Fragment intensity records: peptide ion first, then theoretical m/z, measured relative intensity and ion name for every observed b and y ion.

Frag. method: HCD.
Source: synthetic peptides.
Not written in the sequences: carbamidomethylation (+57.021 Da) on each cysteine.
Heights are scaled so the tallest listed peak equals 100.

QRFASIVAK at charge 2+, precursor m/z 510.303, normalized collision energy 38
  147.1128  61% y(1)
  218.1499  46% y(2)
  252.1399  1% b(4)^2
  285.1670  5% b(2)
  295.6559  3% b(5)^2
  317.2183  8% y(3)
  432.2354  2% b(3)
  503.2725  5% b(4)
  517.3344  2% y(5)
  588.3715  2% y(6)
  590.3045  68% b(5)
  703.3886  100% b(6)
  735.4399  2% y(7)
  802.4570  32% b(7)
  873.4941  9% b(8)

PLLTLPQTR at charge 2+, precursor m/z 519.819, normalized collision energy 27
  175.1190  2% y(1)
  211.1441  100% b(2)
  251.1426  1% y(4)^2
  276.1666  1% y(2)
  307.6847  1% y(5)^2
  324.2282  32% b(3)
  358.2085  1% y(6)^2
  404.2252  1% y(3)
  414.7505  3% y(7)^2
  425.2758  17% b(4)
  471.2926  1% y(8)^2
  501.2780  88% y(4)
  538.3599  10% b(5)
  614.3621  26% y(5)
  635.4127  1% b(6)
  715.4097  75% y(6)
  828.4938  97% y(7)
  864.5189  1% b(8)
  941.5778  18% y(8)

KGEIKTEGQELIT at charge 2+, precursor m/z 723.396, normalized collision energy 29
  120.0655  2% y(1)
  186.1237  2% b(2)
  233.1496  16% y(2)
  315.1663  7% b(3)
  346.2336  1% y(3)
  393.7214  1% b(7)^2
  422.2322  1% b(8)^2
  428.2504  20% b(4)
  475.2762  1% y(4)
  486.2614  6% b(9)^2
  550.7828  46% b(10)^2
  556.3453  8% b(5)
  607.3248  100% b(11)^2
  657.3930  3% b(6)
  660.3563  1% y(6)
  663.8668  29% b(12)^2
  843.4570  2% b(8)
  890.4465  1% y(8)
  971.5156  4% b(9)
  1018.5415  1% y(9)
  1100.5582  8% b(10)
  1131.6256  1% y(10)
  1213.6423  15% b(11)
  1260.6682  1% y(11)
  1317.6897  1% y(12)
  1326.7263  1% b(12)